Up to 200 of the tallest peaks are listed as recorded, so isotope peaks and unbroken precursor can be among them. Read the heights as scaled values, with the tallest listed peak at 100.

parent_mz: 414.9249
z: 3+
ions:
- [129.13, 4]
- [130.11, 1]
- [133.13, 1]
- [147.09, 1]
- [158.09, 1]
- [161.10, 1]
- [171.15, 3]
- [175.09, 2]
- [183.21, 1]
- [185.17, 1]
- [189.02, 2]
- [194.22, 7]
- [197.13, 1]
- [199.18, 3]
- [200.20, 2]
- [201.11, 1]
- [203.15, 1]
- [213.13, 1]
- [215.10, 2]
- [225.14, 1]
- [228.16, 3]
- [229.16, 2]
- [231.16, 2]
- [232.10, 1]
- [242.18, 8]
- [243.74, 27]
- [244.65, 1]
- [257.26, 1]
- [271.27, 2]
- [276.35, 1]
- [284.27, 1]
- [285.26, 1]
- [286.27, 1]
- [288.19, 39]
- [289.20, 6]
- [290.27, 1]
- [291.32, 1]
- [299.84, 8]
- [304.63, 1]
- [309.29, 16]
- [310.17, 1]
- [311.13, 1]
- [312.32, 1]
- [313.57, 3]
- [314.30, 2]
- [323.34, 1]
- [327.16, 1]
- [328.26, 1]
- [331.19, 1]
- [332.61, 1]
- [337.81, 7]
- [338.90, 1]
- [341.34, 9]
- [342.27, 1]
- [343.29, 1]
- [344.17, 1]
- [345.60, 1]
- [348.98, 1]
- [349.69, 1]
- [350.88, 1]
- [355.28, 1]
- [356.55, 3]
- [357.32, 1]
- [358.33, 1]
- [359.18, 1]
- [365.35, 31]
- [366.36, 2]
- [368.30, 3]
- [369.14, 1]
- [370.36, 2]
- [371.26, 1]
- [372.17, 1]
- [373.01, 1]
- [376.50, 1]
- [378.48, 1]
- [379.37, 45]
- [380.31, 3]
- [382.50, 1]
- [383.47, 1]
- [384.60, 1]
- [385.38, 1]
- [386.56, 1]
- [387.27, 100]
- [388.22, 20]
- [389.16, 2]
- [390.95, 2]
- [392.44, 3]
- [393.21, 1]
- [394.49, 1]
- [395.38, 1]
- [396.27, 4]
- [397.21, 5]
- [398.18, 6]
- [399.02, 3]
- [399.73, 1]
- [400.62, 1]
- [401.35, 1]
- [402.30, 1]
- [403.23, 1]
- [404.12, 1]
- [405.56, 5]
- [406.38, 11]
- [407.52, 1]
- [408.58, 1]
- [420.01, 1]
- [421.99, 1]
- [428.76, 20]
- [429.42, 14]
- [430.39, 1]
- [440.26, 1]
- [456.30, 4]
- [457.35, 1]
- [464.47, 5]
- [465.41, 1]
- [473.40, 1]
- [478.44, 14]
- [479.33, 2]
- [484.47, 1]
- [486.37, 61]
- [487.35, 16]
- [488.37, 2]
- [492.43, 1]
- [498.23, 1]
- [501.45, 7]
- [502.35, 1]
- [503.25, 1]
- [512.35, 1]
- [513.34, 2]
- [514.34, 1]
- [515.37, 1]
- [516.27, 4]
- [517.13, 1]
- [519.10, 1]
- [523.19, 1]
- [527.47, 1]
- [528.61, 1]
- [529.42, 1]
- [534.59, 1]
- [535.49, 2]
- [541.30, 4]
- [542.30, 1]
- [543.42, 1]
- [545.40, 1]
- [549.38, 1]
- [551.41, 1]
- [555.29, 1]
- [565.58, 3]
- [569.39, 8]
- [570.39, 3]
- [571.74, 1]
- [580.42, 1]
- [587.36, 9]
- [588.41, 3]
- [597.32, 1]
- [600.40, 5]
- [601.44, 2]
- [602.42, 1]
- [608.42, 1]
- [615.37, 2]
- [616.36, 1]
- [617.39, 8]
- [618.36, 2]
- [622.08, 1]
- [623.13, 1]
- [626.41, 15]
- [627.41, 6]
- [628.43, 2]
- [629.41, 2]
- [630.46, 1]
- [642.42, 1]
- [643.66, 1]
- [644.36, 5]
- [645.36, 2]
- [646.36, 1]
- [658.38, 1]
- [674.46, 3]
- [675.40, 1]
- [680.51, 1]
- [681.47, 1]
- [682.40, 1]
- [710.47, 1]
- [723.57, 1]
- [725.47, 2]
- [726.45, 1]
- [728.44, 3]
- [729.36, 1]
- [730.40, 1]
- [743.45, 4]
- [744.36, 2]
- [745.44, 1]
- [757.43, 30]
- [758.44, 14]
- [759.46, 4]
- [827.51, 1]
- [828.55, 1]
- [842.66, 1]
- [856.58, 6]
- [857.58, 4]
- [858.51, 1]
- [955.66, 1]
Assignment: LKVDIGMVVIR
Conf.: 99%
Mass error: -0.1 ppm
Cleavages seen: 9 of 10
Taxon: Chlamydomonas reinhardtii
Measured neutral mass: 1241.753 Da
Residues whose order the peaks leave open: L1-K2
Labelled peaks:
| m/z | ion |
|---|---|
| 175.09 | y1+ |
| 288.19 | y2+ |
| 387.27 | y3+ |
| 486.37 | y4+ |
| 243.74 | y4++ |
| 617.39 | y5+ |
| 309.29 | y5++ |
| 674.46 | y6+ |
| 337.81 | y6++ |
| 501.45 | y9++ |
| 242.18 | b2+ |
| 341.34 | b3+ |
| 456.30 | b4+ |
| 569.39 | b5+ |
| 626.41 | b6+ |
| 757.43 | b7+ |
| 379.37 | b7++ |
| 856.58 | b8+ |
| 428.76 | b8++ |
| 478.44 | b9++ |
| 388.22 | y3+ M+1 |
| 457.35 | b4+ M+1 |
| 487.35 | y4+ M+1 |
| 570.39 | b5+ M+1 |
| 618.36 | y5+ M+1 |
| 627.41 | b6+ M+1 |
| 675.40 | y6+ M+1 |
| 758.44 | b7+ M+1 |
| 857.58 | b8+ M+1 |

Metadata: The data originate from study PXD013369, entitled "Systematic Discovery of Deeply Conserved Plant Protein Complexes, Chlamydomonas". Organism(s): Chlamydomonas reinhardtii. The sample: run type: fraction series; strain: UTEX 2337 (cell wall-less); material: whole cells; extract: nuclear extract (CelLytic PN kit); method: size exclusion fractionation (BioSep-SEC-s4000), Orbitrap Fusion; fraction: 27. The proteins underwent trypsin digestion. The fragment scans are low resolution (about ±0.5 m/z).